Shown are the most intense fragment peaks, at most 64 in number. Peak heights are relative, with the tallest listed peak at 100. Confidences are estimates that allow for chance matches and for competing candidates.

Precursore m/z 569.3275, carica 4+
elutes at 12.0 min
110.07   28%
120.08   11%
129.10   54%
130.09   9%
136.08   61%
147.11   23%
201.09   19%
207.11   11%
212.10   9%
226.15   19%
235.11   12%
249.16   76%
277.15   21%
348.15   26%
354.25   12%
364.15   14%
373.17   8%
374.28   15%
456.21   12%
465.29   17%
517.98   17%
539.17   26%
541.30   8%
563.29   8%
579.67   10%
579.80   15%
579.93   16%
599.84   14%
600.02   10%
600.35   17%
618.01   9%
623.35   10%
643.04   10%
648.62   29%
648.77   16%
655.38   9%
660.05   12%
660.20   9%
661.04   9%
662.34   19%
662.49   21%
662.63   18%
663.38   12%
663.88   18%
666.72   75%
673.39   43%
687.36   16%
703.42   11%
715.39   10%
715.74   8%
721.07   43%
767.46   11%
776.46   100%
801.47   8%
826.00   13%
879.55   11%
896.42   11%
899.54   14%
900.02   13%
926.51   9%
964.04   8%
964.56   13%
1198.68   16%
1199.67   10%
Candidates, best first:
1) IYAEFVPKKPGDKKPSDVKK (99%)
Mods: none; Formula: C106H172N26O29; Share of listed intensity explained: 68%; From protein: Organic solvent tolerance-like N-terminal domain-containing protein (Amuc_0678, B2UPY0); Residues: 178-197; Species: Akkermansia muciniphila; Residues whose order the peaks leave open: P7-K8, P10-D12, P15-D17, V18-K19
Fragment assignments:
110.07   28% = ?
120.08   11% = immonium F
129.10   54% = y(1)-H2O
130.09   9% = y(1)-NH3
136.08   61% = immonium Y
147.11   23% = y(1)
201.09   19% = int AE
207.11   11% = int YA-CO
212.10   9% = ?
226.15   19% = int PK
235.11   12% = int YA
249.16   76% = a(2)
277.15   21% = b(2)
348.15   26% = int AEF
354.25   12% = int PKK
364.15   14% = int YAE
373.17   8% = ?
374.28   15% = y(3)
456.21   12% = ?
465.29   17% = y(8) 2+
517.98   17% = y(14) 3+
539.17   26% = ?
541.30   8% = ?
563.29   8% = ?
579.67   10% = ?
579.80   15% = ?
579.93   16% = ?
599.84   14% = y(11) 2+
600.02   10% = y(16) 3+
600.35   17% = y(16) 3+ M+1
618.01   9% = ?
623.35   10% = int PKKPGD
643.04   10% = y(17) 3+
648.62   29% = ?
648.77   16% = ?
655.38   9% = y(6)-H2O
660.05   12% = ?
660.20   9% = ?
661.04   9% = ?
662.34   19% = ?
662.49   21% = ?
662.63   18% = ?
663.38   12% = ?
663.88   18% = y(12) 2+
666.72   75% = y(18) 3+
673.39   43% = y(6)
687.36   16% = ?
703.42   11% = ?
715.39   10% = ?
715.74   8% = ?
721.07   43% = y(19) 3+
767.46   11% = y(14)-H2O 2+
776.46   100% = y(14) 2+
801.47   8% = y(7)
826.00   13% = y(15) 2+
879.55   11% = ?
896.42   11% = ?
899.54   14% = y(16) 2+
900.02   13% = ?
926.51   9% = ?
964.04   8% = y(17) 2+
964.56   13% = ?
1198.68   16% = y(11)
1199.67   10% = ?

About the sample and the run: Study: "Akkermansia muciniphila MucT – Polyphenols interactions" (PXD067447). Species sampled: Akkermansia muciniphila ATCC BAA-835. Recorded for this sample: strain: MucT (ATCC BAA-835); material: cells; medium: basal medium; treatment: vehicle control; time: 12 h. Proteolysis: trypsin. Acquisition details: instrument Orbitrap Exploris 480, fragmentation HCD.